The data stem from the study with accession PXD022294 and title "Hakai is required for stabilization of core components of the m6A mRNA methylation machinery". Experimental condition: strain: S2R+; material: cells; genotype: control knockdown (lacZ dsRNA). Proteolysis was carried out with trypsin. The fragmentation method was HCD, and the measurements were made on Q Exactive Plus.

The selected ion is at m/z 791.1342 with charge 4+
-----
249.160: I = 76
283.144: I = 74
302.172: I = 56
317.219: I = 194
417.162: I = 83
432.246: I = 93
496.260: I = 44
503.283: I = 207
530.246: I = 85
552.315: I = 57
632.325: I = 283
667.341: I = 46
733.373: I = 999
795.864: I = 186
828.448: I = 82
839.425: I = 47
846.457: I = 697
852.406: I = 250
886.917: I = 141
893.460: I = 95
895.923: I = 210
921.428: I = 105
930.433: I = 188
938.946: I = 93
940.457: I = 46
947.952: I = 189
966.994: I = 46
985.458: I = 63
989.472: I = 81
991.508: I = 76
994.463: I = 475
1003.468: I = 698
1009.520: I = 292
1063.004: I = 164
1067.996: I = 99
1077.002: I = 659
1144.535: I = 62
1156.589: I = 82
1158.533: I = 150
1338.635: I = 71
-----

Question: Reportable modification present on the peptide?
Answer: Yes. To report: N-ethylmaleimide on C10.

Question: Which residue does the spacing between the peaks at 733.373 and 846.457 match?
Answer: gap=113.084; residue=leucine or isoleucine (L/I); residue mass=113.084

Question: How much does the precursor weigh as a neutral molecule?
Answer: A neutral mass of 3160.508 Da follows from (m/z − 1.00728) × 4.

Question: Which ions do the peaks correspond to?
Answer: 317.219 (y3 +IGK) | 432.246 (y4 +D) | 503.283 (y5 +A) | 632.325 (y6 +E) | 733.373 (y7 +T) | 846.457 (y8 +L) | 1009.520 (y9 +Y) | 1156.589 (y10 +F) | 302.172 (b3 +SIT) | 552.315 (b5 +LH) | 667.341 (b6 +D) | 839.425 (b8 +TA) | 1338.635 (b12) | 795.864 (b14²⁺ +HD) | 852.406 (b15²⁺ +L) | 895.923 (b16²⁺ +S) | 1003.468 (b18²⁺ +SQ) | 1077.002 (b19²⁺ +F) | 1158.533 (b20²⁺ +Y) | 828.448 (y8-H2O) | 991.508 (y9-H2O) | 496.260 (y9-H2O²⁺) | 886.917 (b16-H2O²⁺) | 930.433 (b17-H2O²⁺) | 994.463 (b18-H2O²⁺) | 1067.996 (b19-H2O²⁺) | 417.162 (internal-TEAD)

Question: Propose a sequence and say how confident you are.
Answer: SITLHDTATC(nem)GLHDLSSQFYLTEADIGK
ID confidence: 0.99
Could also be: -